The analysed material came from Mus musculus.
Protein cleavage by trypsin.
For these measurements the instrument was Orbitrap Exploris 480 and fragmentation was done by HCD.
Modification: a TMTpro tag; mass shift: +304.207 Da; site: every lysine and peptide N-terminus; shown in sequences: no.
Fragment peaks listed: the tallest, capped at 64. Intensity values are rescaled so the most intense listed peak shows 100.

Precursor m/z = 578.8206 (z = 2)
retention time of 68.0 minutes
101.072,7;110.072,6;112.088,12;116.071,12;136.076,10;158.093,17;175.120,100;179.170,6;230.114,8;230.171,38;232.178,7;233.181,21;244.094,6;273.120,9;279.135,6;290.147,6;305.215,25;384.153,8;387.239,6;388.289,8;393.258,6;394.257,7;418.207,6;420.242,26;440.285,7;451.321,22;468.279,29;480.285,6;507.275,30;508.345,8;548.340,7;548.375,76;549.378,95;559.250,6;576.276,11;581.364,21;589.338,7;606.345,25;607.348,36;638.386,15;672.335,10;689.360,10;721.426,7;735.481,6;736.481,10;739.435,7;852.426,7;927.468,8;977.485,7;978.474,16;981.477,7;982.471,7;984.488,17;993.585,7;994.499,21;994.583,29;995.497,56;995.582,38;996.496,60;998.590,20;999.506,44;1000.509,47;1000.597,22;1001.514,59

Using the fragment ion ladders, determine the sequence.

For precursor m/z 578.8206 and charge 2+: neutral mass 1155.627 Da.

With water plus a proton (19.018) as the starting point, the y ladder from the C-terminus reads:
y1 175.120: +156.102 = R
y2 290.147: +115.027 = D
y3 418.207: +128.060 = Q
y5 576.276: +158.069 = a gap that may be A + S, or G + T (this step gives no order)
y6 689.360: +113.084 = L/I
Delta (MH+ - last y): 467.27 = Y with the terminal +304.21

b series, reading in from the N-terminus, initial value a proton (1.007):
b1 468.279: +467.272 = Y with the terminal +304.21
b2 581.364: +113.085 = L/I
b3 638.386: +57.022 = G
b4 739.435: +101.049 = T
Between the last b ion and the whole peptide (MH+ - H2O): 399.19 = unidentified residues

Peptide: YLGTQDR | calculated mass: 1155.621 Da. Caveat: nothing in these steps tells L from I.

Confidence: 99%
Annotation:
175.120	y1
468.279	b1
305.215	cleaved tag
581.364	b2
158.093	y1-NH3
638.386	b3
112.088	immonium R-NH3
576.276	y5
689.360	y6
672.335	y6-NH3
136.076	immonium Y
273.120	y2-NH3
101.072	immonium Q
440.285	a1
721.426	b4-H2O
739.435	b4
418.207	y3
290.147	y2
559.250	y5-NH3